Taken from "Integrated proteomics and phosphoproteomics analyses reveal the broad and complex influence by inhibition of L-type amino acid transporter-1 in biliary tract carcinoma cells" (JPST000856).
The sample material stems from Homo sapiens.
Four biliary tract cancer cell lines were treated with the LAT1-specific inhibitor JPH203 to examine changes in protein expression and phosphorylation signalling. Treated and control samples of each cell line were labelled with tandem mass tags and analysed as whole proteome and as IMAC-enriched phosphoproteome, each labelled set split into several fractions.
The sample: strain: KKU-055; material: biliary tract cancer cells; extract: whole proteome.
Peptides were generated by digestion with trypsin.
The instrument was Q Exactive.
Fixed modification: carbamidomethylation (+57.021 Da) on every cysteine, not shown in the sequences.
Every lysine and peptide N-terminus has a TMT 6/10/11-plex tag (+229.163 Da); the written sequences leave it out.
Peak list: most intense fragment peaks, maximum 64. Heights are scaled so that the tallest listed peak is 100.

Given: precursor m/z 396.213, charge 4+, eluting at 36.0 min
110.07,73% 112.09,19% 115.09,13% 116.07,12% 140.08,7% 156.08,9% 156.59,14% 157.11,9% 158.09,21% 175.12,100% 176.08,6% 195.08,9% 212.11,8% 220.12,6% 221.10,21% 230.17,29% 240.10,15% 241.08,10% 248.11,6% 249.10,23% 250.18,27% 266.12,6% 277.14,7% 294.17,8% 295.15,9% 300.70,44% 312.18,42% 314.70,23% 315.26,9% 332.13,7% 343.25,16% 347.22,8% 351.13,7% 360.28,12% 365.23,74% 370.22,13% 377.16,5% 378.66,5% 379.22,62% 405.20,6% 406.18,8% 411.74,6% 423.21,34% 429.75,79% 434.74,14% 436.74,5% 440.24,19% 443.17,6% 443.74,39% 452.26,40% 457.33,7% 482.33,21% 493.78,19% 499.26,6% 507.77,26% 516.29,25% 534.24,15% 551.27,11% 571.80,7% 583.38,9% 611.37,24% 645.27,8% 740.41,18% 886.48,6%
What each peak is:
175.12,y1 +R
312.18,y2 +H
156.59,y2++
440.24,y3 +Q
343.25,b1 +L
250.18,b2++ +R
314.70,b3++ +E
379.22,b4++ +E
886.48,b5 +E
443.74,b5++
507.77,b6++ +Q
571.80,b7++ +Q
157.11,y1-H2O
158.09,y1-NH3
294.17,y2-H2O
295.15,y2-NH3
423.21,y3-NH3
212.11,y3-NH3++
551.27,y4-NH3
482.33,b2-NH3
611.37,b3-NH3
740.41,b4-NH3
370.22,b4-H2O++
434.74,b5-H2O++
499.26,b6-NH3++
315.26,a1
266.12,QH internal
110.07,imm(H)
112.09,imm(R-NH3)
230.17,cleaved tag
Candidate peptides: {"LREEEQQQHR": "99%"}
Modifications: only the fixed ones
Formula: C62[13C]4H109N22[15N]O22
Explained intensity: 57%
Bond coverage: 9 of 9
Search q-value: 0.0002